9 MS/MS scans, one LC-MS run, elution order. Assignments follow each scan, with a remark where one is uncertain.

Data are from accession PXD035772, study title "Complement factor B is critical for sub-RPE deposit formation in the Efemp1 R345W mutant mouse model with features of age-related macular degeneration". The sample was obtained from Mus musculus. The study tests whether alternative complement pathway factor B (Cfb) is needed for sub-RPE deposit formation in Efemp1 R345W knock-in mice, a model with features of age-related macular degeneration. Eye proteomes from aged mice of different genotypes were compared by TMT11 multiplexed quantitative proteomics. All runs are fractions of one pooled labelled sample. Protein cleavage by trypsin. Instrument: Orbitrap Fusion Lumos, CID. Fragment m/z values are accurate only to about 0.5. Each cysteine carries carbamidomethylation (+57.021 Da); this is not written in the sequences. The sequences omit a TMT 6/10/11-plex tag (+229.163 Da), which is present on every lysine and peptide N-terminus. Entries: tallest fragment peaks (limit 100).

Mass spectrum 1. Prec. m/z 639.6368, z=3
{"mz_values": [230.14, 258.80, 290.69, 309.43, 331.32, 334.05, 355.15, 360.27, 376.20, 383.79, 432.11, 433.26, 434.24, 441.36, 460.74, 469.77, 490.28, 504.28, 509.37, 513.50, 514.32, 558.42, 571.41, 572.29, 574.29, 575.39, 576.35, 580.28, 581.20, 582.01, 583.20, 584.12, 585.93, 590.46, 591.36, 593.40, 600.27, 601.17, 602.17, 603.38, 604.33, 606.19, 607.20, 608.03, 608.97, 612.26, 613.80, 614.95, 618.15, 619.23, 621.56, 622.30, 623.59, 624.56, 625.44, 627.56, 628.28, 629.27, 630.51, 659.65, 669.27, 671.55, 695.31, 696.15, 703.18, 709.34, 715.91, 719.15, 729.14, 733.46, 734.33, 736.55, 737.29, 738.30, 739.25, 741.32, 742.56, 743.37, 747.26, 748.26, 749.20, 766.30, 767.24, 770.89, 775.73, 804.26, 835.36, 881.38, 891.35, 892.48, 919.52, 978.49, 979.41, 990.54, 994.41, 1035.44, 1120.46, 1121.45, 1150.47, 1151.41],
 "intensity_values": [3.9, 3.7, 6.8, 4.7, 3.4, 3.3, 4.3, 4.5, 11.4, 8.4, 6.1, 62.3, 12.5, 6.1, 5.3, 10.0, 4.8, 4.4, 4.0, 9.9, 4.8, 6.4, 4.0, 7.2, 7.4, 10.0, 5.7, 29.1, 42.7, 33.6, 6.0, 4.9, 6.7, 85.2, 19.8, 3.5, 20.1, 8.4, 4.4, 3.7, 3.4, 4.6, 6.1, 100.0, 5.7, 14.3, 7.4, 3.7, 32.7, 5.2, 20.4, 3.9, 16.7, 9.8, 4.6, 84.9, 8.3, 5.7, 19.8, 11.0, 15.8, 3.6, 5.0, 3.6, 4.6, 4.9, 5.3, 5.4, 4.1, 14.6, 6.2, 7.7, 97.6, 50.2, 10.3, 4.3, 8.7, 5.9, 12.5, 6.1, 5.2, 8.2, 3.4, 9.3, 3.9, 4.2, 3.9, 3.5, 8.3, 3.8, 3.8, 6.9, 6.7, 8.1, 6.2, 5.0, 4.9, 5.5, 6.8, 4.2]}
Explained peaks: 376.20: y(1), 383.79: y(5)^2, 433.26: y(2), 434.24: y(2) iso1, 469.77: y(7)^2, 513.50: y(8)^2, 574.29: b(3), 580.28: y(3), 581.20: y(10)-H2O^2, 590.46: y(10)^2, 659.65: b(11)-H2O^2, 669.27: b(11)^2, 733.46: b(12)-H2O^2, 737.29: b(4), 738.30: b(4) iso1, 742.56: b(12)^2, 766.30: y(5), 767.24: y(5) iso1, 770.89: b(13)^2, 881.38: y(6), 891.35: b(6), 892.48: b(6) iso1, 978.49: b(7), 1035.44: b(8), 1150.47: b(9), 1151.41: b(9) iso1
Plausible peptides:
#1 CPSYPGSGDGEM[+15.9949]GK isolated at M+1	99%
Mods: oxidation on M12
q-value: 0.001
Residues the ladder does not order: C1-S3, P5-G6, G10-E11

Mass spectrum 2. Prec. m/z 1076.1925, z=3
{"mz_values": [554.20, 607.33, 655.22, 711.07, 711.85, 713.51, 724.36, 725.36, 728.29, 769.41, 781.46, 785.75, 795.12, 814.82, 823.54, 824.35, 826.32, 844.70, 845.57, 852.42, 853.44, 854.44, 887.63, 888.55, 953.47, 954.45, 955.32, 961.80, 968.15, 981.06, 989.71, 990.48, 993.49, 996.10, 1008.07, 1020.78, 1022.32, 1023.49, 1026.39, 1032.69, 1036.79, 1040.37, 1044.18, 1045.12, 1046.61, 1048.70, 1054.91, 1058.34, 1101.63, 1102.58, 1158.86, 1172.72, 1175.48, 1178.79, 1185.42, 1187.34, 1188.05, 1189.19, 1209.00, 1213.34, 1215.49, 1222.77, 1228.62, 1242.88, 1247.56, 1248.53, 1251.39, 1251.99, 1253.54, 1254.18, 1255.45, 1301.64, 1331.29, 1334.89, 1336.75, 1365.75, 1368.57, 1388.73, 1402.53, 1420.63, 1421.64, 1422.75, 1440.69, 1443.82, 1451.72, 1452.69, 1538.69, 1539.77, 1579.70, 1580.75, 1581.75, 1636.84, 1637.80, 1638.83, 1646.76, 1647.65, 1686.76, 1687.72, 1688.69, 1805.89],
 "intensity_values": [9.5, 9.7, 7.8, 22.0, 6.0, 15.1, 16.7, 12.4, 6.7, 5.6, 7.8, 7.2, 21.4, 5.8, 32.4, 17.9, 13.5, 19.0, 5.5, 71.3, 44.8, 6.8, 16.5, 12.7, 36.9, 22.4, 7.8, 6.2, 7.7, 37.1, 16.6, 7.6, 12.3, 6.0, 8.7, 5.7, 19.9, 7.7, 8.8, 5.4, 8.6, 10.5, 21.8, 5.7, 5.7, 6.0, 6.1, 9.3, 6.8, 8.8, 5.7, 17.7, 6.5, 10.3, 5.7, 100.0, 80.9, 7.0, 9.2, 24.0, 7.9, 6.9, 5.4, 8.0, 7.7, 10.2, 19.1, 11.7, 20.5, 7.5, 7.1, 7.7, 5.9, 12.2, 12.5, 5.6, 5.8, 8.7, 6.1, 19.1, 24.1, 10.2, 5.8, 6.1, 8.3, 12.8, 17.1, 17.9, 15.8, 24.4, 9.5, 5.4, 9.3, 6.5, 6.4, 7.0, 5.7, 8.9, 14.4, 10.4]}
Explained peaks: 554.20: y(6) or b(4), 607.33: b(5)-H2O, 655.22: y(7), 724.36: b(6), 781.46: b(7), 852.42: b(8), 853.44: b(8) iso1, 953.47: y(10), 954.45: y(10) iso1, 996.10: b(20)^2, 1022.32: b(10), 1023.49: b(10) iso1, 1101.63: b(11)-H2O, 1188.05: y(25)^2, 1222.77: b(25)^2, 1247.56: b(12), 1251.99: y(27)^2, 1301.64: y(28)^2, 1440.69: b(30)-H2O^2, 1451.72: b(14), 1579.70: b(15), 1636.84: b(16)
Plausible peptides:
#1 GPP[+15.9949]GAVGAP[+15.9949]GPQGFQGPAGEPGEP[+15.9949]GQTGPAGPR	65%
#2 something unlisted	35%

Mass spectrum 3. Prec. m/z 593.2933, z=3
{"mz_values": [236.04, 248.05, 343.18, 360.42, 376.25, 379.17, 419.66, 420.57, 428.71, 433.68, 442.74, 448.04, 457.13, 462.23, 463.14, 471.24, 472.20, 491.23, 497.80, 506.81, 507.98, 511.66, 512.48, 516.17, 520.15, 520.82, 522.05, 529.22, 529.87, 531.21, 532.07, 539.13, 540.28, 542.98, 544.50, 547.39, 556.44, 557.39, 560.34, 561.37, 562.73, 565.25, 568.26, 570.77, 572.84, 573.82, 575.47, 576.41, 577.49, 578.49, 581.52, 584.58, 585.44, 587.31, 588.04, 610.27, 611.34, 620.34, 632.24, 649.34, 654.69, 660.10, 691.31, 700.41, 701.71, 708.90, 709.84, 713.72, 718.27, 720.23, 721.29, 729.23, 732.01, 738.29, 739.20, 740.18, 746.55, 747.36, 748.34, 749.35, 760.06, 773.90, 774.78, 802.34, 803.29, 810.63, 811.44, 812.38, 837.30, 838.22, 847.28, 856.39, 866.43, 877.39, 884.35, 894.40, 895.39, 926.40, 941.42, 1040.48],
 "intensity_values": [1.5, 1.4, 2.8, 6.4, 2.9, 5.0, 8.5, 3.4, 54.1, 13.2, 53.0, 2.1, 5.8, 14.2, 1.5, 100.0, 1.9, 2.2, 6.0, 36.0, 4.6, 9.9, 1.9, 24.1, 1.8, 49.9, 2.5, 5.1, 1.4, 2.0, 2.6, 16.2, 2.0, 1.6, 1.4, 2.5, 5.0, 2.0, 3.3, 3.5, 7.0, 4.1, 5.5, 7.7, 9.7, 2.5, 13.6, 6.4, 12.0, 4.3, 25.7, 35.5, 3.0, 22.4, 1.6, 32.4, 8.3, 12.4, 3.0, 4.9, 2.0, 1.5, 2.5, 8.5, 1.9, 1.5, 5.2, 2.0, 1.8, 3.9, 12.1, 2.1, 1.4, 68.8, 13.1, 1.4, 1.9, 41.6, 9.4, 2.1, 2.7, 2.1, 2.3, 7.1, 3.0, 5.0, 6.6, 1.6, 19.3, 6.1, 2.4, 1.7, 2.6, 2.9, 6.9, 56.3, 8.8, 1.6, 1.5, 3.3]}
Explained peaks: 343.18: b(1), 379.17: y(3), 419.66: y(7)^2, 442.74: b(5)^2, 462.23: b(6)-H2O^2, 471.24: b(6)^2, 511.66: b(7)-H2O^2, 516.17: y(9)^2, 520.82: b(7)^2, 539.13: y(4), 540.28: y(4) iso1, 561.37: b(2), 584.58: b(8)^2, 587.31: precursor-H2O^3, 610.27: y(5), 611.34: y(5) iso1, 620.34: b(9)^2, 632.24: b(3), 700.41: b(10)^2, 721.29: y(6)-NH3, 738.29: y(6), 739.20: y(6) iso1, 747.36: b(4), 748.34: b(4) iso1, 773.90: b(11)^2, 802.34: b(12)^2, 837.30: y(7), 838.22: y(7) iso1, 866.43: b(5)-H2O, 884.35: b(5), 894.40: y(8), 895.39: y(8) iso1, 941.42: b(6), 1040.48: b(7)
Plausible peptides:
#1 LW[+31.9898]ADHGVQACFGR	85%
#2 something unlisted	15%
Mods: dioxidation on W2
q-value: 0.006
Residues the ladder does not order: none

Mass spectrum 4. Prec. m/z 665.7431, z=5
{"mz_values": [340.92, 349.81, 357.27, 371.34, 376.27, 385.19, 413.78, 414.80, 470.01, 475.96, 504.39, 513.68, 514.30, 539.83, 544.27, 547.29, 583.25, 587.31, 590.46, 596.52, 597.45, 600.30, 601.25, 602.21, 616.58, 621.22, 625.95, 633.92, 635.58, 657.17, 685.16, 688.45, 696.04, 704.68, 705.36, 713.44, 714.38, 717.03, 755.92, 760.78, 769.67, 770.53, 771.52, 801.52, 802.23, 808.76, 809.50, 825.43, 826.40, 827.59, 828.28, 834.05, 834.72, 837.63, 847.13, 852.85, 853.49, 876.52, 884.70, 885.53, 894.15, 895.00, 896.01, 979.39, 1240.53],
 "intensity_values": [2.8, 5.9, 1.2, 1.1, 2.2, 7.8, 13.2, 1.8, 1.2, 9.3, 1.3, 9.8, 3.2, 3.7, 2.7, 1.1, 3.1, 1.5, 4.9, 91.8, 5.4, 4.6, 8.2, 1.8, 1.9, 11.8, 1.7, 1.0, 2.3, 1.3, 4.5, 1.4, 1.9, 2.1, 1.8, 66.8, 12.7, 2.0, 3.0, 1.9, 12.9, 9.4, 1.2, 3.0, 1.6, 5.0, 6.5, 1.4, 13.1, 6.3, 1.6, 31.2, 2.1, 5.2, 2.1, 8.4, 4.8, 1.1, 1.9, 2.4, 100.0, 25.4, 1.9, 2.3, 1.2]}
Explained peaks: 413.78: b(7)^2, 544.27: b(3), 583.25: b(4)-H2O, 596.52: y(16)^3, 601.25: b(4), 602.21: b(4) iso1, 713.44: b(13)^2, 769.67: b(6) or b(14)^2, 801.52: y(22)^3, 826.40: b(7) or b(15)^2, 834.05: y(23)^3, 837.63: y(15)^2, 852.85: y(24)^3, 894.15: y(16)^2
Plausible peptides:
#1 GEQGPAGPP[+15.9949]GFQGLP[+15.9949]GPSGTTGEVGKP[+15.9949]GER	65%
#2 GEQGPAGP[+15.9949]PGFQGLP[+15.9949]GPSGTTGEVGKP[+15.9949]GER	5%
#3 something unlisted	30%

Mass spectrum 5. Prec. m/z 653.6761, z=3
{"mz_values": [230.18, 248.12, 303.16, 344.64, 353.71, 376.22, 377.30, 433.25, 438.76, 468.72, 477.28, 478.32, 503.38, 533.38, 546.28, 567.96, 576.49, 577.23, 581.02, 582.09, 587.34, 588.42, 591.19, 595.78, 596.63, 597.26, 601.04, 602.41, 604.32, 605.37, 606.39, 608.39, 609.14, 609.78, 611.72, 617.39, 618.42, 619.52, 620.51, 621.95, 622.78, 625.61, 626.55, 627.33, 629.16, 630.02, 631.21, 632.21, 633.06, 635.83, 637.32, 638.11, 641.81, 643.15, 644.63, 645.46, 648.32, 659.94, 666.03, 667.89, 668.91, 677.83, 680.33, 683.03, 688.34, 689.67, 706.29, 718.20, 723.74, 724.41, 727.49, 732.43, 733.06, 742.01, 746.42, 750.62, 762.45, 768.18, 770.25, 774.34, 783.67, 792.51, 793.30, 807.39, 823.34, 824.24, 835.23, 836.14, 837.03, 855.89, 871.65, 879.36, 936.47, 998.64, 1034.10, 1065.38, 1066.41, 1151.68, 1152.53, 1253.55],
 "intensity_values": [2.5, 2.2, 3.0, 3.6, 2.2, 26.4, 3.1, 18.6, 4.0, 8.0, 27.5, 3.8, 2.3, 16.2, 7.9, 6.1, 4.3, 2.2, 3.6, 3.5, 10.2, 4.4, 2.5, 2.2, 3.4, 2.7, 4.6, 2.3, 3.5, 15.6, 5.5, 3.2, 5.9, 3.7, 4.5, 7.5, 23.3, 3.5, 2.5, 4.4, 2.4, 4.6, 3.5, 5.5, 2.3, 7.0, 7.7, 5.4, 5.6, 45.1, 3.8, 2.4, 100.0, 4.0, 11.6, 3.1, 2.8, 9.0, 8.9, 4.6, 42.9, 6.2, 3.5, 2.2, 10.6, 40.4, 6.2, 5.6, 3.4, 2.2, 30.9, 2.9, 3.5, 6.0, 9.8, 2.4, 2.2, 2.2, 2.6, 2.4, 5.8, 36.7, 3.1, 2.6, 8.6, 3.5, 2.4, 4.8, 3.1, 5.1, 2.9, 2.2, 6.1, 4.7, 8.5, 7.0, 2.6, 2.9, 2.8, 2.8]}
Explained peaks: 376.22: y(1), 468.72: b(5)^2, 477.28: y(2), 478.32: y(2) iso1, 533.38: b(6)^2, 587.34: y(3)-H2O, 588.42: y(3)-H2O iso1, 605.37: y(3), 606.39: y(3) iso1, 618.42: y(9)^2 or b(8)-H2O^2, 668.91: b(9)-H2O^2, 688.34: y(4)-H2O, 792.51: b(11)^2, 807.39: y(5), 823.34: b(4), 824.24: b(4) iso1, 936.47: b(5), 1065.38: b(6), 1066.41: b(6) iso1, 1253.55: b(8)
Plausible peptides:
#1 M[+15.9949]W[+31.9898]EVLESTTQTK	90%
Mods: oxidation on M1 and dioxidation on W2
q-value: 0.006
Residues the ladder does not order: M1-V4

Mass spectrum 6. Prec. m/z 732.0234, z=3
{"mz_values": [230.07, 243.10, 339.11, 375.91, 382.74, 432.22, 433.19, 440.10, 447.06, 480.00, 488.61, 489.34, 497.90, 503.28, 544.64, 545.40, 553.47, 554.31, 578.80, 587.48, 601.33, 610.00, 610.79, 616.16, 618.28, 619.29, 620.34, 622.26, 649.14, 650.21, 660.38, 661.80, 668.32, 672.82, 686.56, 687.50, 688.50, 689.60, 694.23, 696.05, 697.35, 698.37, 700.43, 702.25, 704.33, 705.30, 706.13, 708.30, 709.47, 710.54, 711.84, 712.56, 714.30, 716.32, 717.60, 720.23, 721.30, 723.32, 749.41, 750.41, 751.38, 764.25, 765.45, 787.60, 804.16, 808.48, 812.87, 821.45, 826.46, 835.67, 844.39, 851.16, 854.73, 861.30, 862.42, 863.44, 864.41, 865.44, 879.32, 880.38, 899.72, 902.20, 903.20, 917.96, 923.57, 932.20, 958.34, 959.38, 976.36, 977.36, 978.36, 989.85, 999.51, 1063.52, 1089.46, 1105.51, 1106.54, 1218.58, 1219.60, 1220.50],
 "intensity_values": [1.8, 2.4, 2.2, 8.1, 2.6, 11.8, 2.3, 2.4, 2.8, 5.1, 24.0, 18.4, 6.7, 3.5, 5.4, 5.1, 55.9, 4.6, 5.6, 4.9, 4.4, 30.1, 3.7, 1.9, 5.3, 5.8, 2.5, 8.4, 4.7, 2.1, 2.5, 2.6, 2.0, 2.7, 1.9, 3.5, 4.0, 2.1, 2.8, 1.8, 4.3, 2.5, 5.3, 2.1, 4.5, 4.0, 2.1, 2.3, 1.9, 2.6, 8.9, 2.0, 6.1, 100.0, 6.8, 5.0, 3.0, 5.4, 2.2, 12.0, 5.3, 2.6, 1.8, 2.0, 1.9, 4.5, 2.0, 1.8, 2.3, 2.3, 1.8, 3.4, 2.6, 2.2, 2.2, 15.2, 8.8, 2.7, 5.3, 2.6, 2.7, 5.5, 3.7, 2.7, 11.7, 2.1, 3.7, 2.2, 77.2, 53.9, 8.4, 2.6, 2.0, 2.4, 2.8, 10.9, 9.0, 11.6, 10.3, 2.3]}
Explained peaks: 375.91: b(4)^2, 432.22: b(5)^2, 488.61: y(8)^2, 553.47: b(7)^2, 610.00: b(8)^2, 619.29: b(3), 620.34: b(3) iso1, 716.32: b(10)^2, 750.41: b(4), 751.38: b(4) iso1, 764.25: y(6), 861.30: y(7)-H2O, 863.44: b(5), 864.41: b(5) iso1, 879.32: y(7), 880.38: y(7) iso1, 923.57: b(13)^2, 976.36: y(8), 977.36: y(8) iso1, 1089.46: y(9), 1105.51: b(7), 1106.54: b(7) iso1, 1218.58: b(8), 1219.60: b(8) iso1
Plausible peptides:
#1 FNQMLNQIPN[+0.9840]DYHSSR	98%
Mods: deamidation on N10
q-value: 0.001
Residues the ladder does not order: F1-Q3, N6-Q7, D11-H13, S14-R16

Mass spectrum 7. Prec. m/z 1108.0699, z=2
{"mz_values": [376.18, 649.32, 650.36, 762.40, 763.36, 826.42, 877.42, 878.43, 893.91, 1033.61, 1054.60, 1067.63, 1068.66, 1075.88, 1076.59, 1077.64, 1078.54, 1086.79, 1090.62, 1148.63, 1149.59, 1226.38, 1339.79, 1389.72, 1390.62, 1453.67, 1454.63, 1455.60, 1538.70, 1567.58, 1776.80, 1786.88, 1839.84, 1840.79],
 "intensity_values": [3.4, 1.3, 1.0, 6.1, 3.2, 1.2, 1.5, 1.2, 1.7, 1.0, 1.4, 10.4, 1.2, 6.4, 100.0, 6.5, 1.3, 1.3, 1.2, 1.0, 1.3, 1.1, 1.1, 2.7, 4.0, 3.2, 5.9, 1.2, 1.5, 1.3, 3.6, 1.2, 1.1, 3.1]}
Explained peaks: 376.18: y(1), 649.32: y(4), 762.40: y(5), 763.36: y(5) iso1, 877.42: y(6), 1067.63: b(7), 1068.66: b(7) iso1, 1453.67: b(11), 1839.84: b(15)
Plausible peptides:
#1 VGW[+31.9898]STM[+15.9949]QASLDLGTDK	35%
#2 something unlisted	65%

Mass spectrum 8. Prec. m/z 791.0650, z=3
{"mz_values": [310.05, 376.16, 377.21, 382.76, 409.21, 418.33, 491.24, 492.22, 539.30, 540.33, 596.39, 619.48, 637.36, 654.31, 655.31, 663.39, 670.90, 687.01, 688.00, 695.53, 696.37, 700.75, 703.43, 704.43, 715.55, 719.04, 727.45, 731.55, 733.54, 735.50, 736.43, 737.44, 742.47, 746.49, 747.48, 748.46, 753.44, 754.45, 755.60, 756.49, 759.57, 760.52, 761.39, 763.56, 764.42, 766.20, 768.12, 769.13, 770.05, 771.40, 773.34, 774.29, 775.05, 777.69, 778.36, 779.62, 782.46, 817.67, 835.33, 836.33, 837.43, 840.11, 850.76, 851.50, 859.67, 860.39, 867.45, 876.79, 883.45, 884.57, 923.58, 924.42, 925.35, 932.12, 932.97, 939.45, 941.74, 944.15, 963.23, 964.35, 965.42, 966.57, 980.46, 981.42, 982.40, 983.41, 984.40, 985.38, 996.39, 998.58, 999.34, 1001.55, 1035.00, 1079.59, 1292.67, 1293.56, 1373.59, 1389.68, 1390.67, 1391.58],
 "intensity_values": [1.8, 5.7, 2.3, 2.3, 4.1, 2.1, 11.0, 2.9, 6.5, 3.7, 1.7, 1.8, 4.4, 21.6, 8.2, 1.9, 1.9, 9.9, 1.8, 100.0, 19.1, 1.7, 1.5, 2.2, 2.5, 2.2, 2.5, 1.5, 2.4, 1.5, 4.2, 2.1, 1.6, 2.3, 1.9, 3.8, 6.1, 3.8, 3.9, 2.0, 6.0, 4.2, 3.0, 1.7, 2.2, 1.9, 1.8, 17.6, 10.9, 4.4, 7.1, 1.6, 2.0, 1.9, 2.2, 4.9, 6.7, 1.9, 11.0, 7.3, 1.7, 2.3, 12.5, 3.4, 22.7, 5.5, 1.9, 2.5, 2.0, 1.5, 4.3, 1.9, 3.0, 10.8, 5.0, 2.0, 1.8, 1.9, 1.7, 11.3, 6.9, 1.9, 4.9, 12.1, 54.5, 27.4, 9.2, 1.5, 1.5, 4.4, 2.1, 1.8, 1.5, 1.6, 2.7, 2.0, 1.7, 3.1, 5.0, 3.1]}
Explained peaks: 376.16: y(1), 491.24: y(7)^2, 539.30: y(2), 654.31: y(3), 655.31: y(3) iso1, 687.01: b(10)-H2O^2 or y(11)-NH3^2, 695.53: y(11)^2, 753.44: y(4), 754.45: y(4) iso1, 764.42: b(4), 769.13: y(12)^2, 835.33: b(5), 836.33: b(5) iso1, 840.11: y(14)^2, 850.76: b(14)-H2O^2 or b(14)-NH3^2, 859.67: b(14)^2, 964.35: b(6)-H2O or y(7)-NH3, 981.42: y(7), 982.40: b(6), 983.41: b(6) iso1, 998.58: b(16)^2, 1292.67: y(10), 1293.56: y(10) iso1, 1389.68: y(11), 1390.67: b(10), 1391.58: b(10) iso1
Plausible peptides:
#1 NMW[+31.9898]AAFPPDVGGNVDYK	60%
#2 NM[+31.9898]WAAFPPDVGGNVDYK	30%

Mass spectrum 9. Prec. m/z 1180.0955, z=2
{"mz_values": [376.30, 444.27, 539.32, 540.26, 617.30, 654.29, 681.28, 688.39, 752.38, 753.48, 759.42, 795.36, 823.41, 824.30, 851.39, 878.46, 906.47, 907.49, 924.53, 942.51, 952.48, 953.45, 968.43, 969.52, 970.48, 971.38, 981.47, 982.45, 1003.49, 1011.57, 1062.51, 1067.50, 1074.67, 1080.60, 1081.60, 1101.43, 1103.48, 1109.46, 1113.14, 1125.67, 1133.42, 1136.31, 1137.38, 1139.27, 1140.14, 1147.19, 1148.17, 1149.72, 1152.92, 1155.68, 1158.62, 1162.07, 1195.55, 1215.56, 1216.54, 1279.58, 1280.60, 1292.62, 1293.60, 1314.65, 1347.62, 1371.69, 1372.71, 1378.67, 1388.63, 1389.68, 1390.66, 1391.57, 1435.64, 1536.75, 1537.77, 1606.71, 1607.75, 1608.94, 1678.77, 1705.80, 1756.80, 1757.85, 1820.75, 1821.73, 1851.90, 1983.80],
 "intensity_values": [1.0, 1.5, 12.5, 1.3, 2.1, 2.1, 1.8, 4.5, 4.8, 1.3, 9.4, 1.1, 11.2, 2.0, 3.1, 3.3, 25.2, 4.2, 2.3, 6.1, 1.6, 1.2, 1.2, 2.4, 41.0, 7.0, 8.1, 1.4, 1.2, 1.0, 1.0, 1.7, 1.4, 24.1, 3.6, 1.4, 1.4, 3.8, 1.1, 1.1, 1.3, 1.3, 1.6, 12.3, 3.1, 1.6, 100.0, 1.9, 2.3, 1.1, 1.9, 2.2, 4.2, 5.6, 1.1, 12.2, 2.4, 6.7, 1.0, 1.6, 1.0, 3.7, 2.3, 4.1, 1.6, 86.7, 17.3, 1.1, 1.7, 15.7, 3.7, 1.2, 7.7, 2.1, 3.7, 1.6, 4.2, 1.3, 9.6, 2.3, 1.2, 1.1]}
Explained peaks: 376.30: y(1), 539.32: y(2), 540.26: y(2) iso1, 654.29: y(3), 752.38: b(4), 823.41: b(5), 824.30: b(5) iso1, 906.47: y(6)-H2O, 924.53: y(6), 942.51: a(6), 970.48: b(6), 971.38: b(6) iso1, 981.47: y(7), 982.45: y(7) iso1, 1080.60: y(8), 1081.60: y(8) iso1, 1195.55: y(9), 1279.58: b(9), 1280.60: b(9) iso1, 1292.62: y(10), 1293.60: y(10) iso1, 1371.69: y(11)-H2O, 1378.67: b(10), 1389.68: y(11), 1390.66: y(11) iso1, 1435.64: b(11), 1536.75: y(12), 1537.77: y(12) iso1, 1606.71: b(13), 1607.75: y(13), 1608.94: y(13) iso1, 1678.77: y(14), 1705.80: b(14), 1820.75: b(15), 1821.73: b(15) iso1
Plausible peptides:
#1 NM[+15.9949]W[+3.9949]AAFPPDVGGNVDYK	90%
Mods: oxidation on M2 and oxidation to kynurenine on W3
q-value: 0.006
Residues the ladder does not order: N1-W3, G12-N13